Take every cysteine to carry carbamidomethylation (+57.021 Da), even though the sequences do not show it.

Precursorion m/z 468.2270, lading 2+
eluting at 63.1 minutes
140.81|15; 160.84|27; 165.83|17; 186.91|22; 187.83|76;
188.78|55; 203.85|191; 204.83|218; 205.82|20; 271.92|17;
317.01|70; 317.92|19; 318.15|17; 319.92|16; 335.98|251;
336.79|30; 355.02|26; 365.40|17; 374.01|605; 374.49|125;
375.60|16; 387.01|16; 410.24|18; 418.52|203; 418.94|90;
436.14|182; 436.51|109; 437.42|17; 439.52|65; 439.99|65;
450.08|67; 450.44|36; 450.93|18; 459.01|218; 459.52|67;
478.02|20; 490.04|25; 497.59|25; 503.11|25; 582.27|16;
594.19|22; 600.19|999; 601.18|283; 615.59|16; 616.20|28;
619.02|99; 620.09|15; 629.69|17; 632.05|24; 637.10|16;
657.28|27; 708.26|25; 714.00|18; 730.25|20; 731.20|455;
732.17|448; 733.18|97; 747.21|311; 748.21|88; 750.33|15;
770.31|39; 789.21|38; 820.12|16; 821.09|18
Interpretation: GMM(+15.99)PWIGK
Estimated confidence: 0.80
Other contenders: GM(+15.99)MPWIGK, 0.15
The doubt is over which residue is modified.
Precursor neutral mass: 934.439 Da
Explained peaks (best match): y2 (203.85); y3 (317.01); y4 (503.11); y5 (600.19); y6 (747.21); y6++ (374.01); y7++ (439.52); b3 (335.98); b5 (619.02); b7 (789.21); y2-NH3 (186.91); a2 (160.84); parent-H2O++ (459.01); y5 iso1 (601.18); b5 iso1 (620.09); y6 iso1 (748.21)

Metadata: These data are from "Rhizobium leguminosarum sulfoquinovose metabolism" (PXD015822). The sample was sourced from Rhizobium cf. leguminosarum. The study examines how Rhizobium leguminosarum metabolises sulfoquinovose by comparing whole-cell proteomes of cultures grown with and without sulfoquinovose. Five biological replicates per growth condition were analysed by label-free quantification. Recorded for this sample: material: whole cell lysate; treatment: sulfoquinovose. Cleaved with trypsin. Instrument: LTQ Orbitrap Elite; fragmentation: CID. Fragment m/z values are accurate only to about 0.5.